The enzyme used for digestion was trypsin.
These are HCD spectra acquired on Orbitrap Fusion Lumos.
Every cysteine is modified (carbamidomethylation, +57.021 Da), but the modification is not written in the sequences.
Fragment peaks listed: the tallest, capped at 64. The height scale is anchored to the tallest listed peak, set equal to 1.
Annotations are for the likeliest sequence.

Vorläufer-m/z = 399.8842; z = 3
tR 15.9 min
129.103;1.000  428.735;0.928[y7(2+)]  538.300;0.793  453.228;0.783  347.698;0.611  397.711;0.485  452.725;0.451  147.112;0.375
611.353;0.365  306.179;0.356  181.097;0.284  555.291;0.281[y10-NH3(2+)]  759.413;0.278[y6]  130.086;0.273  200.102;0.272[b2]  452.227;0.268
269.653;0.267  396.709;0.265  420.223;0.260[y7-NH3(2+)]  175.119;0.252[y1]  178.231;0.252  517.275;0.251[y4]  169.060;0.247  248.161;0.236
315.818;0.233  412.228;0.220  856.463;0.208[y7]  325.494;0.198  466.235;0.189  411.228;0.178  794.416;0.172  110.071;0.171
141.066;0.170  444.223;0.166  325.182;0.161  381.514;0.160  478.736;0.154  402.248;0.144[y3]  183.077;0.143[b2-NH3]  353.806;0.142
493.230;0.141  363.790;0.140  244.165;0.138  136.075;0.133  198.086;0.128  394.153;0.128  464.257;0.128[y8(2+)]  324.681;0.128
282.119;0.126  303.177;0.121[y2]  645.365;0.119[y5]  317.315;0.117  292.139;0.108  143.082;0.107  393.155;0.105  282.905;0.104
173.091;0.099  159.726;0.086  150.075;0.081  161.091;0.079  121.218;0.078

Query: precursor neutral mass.
The expression (m/z − 1.00728) × 3 evaluates to 1196.631 Da.

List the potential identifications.
AQAAPNKDVQR (confidence 99%)

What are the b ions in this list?
b2.

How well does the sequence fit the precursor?
The theoretical m/z is 399.8827, which gives an error of +3.8 ppm.

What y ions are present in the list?
y1, y2, y3, y4, y5, y6, y7 and y8.